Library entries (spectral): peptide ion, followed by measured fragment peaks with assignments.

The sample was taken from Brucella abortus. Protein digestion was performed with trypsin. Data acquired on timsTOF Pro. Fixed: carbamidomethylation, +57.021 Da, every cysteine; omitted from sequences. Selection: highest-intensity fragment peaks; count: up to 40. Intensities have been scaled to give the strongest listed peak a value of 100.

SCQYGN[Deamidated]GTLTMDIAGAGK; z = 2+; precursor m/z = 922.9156
248.087 5
290.090 5
332.191 5 y4
376.130 15 b3
377.127 14
403.228 27 y5
511.195 17 a4
539.193 33 b4
568.471 5
596.209 5 b5
621.519 8
631.346 25 y7
688.315 7
700.294 5
711.226 7 b6
711.810 5
762.382 12 y8
781.867 5
783.799 6
790.388 5 y16-18(2+)
790.886 5 y16-18(2+) isotope
796.373 6
851.297 8 b8-18
863.424 13 y9
868.405 7
924.921 13
924.983 5
925.457 5
976.504 12 y10
1024.536 5
1031.541 6
1084.439 5
1249.596 8 y13
1251.625 9
1284.687 10
1306.626 12 y14
1597.757 30 y16
1826.798 29
1842.926 61
1844.815 100 precursor
Chance of being right: 98%

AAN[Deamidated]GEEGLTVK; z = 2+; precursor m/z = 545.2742
259.112 8
260.107 8
272.168 8
302.117 8
309.116 10
347.227 10 y3
352.151 9
369.172 8
388.717 14
411.148 9
416.722 9 y8(2+)
437.201 8
465.234 10 y9-18(2+)
467.755 13
474.240 51 y9(2+)
479.250 7
503.294 8
509.759 28 y10(2+)
515.273 8
516.780 8
517.331 72 y5
535.174 7
536.271 29 precursor-18(2+)
555.292 39
571.298 10
576.955 8
632.309 15
642.279 10
646.379 67 y6
649.795 8
663.336 10
719.325 7
726.273 8
775.410 18 y7
801.371 8
832.444 46 y8
873.405 9
890.422 24
947.466 100 y9
997.638 12
Chance of being right: 99%